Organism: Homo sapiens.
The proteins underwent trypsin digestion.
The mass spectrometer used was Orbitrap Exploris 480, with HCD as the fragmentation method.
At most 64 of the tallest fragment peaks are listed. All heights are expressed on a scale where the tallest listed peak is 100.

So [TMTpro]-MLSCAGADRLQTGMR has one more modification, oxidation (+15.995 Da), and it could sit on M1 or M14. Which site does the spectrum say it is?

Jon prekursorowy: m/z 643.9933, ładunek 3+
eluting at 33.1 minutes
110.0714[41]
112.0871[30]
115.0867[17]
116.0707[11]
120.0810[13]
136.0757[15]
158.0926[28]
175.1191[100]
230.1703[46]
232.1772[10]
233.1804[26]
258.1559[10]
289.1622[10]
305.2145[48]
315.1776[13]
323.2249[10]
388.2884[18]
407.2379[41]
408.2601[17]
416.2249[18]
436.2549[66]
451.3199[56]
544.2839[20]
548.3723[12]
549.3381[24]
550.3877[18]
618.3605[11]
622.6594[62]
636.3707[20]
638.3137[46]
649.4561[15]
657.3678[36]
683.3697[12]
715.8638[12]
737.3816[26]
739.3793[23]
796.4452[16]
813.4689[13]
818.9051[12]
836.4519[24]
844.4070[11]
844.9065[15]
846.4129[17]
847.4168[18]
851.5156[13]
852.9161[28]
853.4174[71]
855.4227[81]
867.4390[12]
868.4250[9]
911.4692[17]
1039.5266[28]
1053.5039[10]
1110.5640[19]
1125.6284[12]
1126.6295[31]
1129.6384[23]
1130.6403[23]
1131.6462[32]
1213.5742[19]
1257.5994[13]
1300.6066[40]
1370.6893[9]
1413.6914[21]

The modification is located at M14, i.e. [TMTpro]-MLSCAGADRLQTGM[Oxidation]R. A fit to b1 at 436.2549, b2 at 549.3381 and b4 at 739.3793 is obtained with M14 and not with M1.

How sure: very high, 99%
Peak identities:
175.1191 → y1
436.2549 → b1
622.6594 → parent-CH4SO^3
305.2145 → whole tag
638.3137 → parent-NH3^3
657.3678 → y6-CH4SO
112.0871 → imm. R-NH3
158.0926 → y1-NH3
549.3381 → b2
739.3793 → b4
544.2839 → y5-CH4SO
636.3707 → b3
416.2249 → y4-CH4SO
408.2601 → a1
813.4689 → y7-CH4SO
315.1776 → y3-CH4SO
867.4390 → b6
618.3605 → b3-H2O
258.1559 → y2-CH4SO
1053.5039 → b8